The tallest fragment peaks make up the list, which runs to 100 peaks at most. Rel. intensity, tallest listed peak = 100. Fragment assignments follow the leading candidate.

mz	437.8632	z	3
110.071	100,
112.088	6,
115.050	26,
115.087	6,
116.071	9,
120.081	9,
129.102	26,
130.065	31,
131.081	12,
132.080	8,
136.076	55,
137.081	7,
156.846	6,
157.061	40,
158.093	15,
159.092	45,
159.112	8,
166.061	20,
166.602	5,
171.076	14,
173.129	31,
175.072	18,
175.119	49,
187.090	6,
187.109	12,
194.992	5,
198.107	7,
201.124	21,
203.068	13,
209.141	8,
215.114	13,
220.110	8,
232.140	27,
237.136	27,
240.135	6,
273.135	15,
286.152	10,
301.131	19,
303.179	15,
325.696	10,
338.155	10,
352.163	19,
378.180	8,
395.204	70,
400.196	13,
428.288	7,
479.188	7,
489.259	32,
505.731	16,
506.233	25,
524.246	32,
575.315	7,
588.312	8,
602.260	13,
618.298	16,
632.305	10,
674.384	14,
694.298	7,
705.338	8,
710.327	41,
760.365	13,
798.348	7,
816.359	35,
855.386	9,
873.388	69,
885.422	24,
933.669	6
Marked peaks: imm H = 110.07; y3 = 395.20; y6 = 873.39; imm Y = 136.08; y1 = 175.12; imm W = 159.09; y5 = 710.33; y4 = 524.25; int(VH) = 237.14; y2 = 232.14; y4-H2O = 506.23; int(HY) = 301.13; int(DVH) = 352.16; a2 = 175.07; y7^2 = 505.73; y1-NH3 = 158.09; int(HY-CO) = 273.14; b5 = 602.26; b2 = 203.07; int(VHY) = 400.20; y2-NH3 = 215.11; y6-H2O = 855.39; int(VH-CO) = 209.14; y3-NH3 = 378.18; y3^2 = 198.11; imm Y iso1 = 137.08; imm R-NH3 = 112.09
Candidate sequences: {"SDVHYWEYGR": "firm, 99%"}
PTMs: none
Explained intensity: 57%
Cleavages seen: 8 of 9
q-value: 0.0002
Protein's organism: Homo sapiens
Precursor neutral mass: 1310.568 Da

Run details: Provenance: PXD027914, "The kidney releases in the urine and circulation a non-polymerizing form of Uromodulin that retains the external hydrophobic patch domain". Sample origin: Homo sapiens. Experimental condition: material: urine; method: Orbitrap Exploris 480, FAIMS 3 compensation voltages, 180 min gradient. Proteolytic enzyme: trypsin. Ions fragmented via HCD.